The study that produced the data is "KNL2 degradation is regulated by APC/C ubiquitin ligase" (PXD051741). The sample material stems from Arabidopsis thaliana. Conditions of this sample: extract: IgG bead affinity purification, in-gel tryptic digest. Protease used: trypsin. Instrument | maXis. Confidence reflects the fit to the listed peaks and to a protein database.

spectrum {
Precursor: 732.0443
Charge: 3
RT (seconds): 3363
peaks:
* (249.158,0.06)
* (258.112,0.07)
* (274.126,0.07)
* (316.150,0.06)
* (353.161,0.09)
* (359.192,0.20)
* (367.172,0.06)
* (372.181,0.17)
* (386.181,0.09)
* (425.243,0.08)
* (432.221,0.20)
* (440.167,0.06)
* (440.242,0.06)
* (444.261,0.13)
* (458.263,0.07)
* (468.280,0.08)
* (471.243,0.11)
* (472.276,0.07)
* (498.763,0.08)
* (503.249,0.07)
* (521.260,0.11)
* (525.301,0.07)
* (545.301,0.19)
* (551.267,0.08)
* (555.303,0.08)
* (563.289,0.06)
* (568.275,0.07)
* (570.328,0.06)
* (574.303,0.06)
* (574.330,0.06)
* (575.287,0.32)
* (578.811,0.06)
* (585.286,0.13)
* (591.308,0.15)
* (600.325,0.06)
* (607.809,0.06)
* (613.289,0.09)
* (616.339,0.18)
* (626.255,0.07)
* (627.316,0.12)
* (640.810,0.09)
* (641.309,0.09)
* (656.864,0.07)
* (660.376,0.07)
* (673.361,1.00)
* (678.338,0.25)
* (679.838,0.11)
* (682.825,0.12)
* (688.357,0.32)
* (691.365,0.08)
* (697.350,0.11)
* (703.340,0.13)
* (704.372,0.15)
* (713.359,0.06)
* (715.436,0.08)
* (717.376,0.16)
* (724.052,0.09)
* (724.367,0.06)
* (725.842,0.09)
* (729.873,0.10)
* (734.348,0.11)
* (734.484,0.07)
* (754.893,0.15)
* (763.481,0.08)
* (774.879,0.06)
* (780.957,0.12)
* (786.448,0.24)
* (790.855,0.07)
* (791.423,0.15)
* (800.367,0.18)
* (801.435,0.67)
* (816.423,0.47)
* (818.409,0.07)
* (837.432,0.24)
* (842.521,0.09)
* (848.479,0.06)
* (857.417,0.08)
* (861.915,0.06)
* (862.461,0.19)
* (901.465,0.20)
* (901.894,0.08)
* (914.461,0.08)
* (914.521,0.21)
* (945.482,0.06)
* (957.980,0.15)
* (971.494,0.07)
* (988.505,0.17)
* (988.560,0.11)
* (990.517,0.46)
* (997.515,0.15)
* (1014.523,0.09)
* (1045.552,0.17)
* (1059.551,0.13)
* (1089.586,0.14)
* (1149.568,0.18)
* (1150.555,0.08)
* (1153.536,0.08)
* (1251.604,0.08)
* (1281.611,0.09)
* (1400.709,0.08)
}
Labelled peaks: y(3) at 359.19 | y(4) at 472.28 | y(6) at 688.36 | y(7) at 801.44 | y(8) at 914.52 | y(9) at 1045.55 | y(15)++ at 837.43 | b(4) at 521.26 | b(7) at 848.48 | b(10) at 1149.57 | b(10)++ at 575.29 | b(11)++ at 640.81 | b(12)++ at 697.35 | b(15)++ at 861.92 | y(11)-NH3++ at 607.81 | b(4)-H2O at 503.25 | b(6)-H2O at 717.38 | b(8)-H2O at 945.48 | b(17)-H2O++ at 957.98 | internal-HFT at 386.18 | b(11)++ isotope at 641.31
Hits:
1. VHHFTLLDGEMIIDTLPDK (high)
Monoisotopic mass: 2193.1140 Da; Error: -1.3 ppm; Precursor neutral mass: 2193.111 Da